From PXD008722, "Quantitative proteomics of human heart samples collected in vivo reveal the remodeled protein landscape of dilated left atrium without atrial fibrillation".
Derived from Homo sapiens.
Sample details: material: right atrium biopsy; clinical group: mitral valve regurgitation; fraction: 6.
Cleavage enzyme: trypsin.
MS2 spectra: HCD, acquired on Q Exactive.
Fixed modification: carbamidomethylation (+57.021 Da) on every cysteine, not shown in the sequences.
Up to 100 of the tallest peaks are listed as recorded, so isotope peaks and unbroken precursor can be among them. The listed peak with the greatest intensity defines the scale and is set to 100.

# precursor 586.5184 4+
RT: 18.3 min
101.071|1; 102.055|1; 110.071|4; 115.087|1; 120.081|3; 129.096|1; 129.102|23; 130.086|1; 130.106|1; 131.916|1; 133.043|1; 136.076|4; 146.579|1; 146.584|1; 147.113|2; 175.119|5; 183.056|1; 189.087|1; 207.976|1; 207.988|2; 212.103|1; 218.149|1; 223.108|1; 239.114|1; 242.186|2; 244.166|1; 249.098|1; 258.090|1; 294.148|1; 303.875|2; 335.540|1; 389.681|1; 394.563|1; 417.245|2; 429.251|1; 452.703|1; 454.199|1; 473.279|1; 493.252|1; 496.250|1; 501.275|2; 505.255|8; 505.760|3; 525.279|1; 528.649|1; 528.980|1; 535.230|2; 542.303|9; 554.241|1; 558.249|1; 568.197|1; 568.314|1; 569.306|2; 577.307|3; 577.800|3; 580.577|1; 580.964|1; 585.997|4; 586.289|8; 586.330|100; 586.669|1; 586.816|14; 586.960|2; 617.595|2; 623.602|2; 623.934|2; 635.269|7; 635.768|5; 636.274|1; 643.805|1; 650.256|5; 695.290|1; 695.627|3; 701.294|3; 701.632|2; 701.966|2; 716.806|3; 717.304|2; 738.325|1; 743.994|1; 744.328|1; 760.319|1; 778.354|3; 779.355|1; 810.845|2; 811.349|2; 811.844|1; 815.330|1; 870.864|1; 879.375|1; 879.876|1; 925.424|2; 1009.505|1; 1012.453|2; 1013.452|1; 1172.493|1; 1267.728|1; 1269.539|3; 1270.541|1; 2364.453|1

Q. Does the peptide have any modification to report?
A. The answer is no.

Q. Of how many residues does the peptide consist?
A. 19 residues long.

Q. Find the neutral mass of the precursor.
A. The expression (m/z − 1.00728) × 4 evaluates to 2342.044 Da.

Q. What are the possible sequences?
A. LKTDQHTSYPCSFKDCAER
Chance of being right: 99%

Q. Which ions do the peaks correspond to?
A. imm. Q = 101.071, imm. E = 102.055, imm. H = 110.071, imm. F = 120.081, imm. C(cam) = 133.043, imm. Y = 136.076, y1 = 175.119, b2 = 242.186, y6^2 = 389.681, y4 = 535.230, y18^4 = 558.249, b5-H2O = 568.314, y10^2 = 635.269, y10^2 isotope = 635.768, y10^2 2nd isotope = 636.274, y5 = 650.256, y17^3 = 701.294, y17^3 isotope = 701.632, y17^3 2nd isotope = 701.966, y11^2 = 716.806, y11^2 isotope = 717.304, y18^3 = 743.994, y18^3 isotope = 744.328, y12^2 = 760.319, y6 = 778.354, y6 isotope = 779.355, y13^2 = 810.845, y13^2 isotope = 811.349, y13^2 2nd isotope = 811.844, y14-NH3^2 = 870.864, y14^2 = 879.375, y14^2 isotope = 879.876, y7 = 925.424, y8 = 1012.453, y8 isotope = 1013.452, y9 = 1172.493, y10 = 1269.539, y10 isotope = 1270.541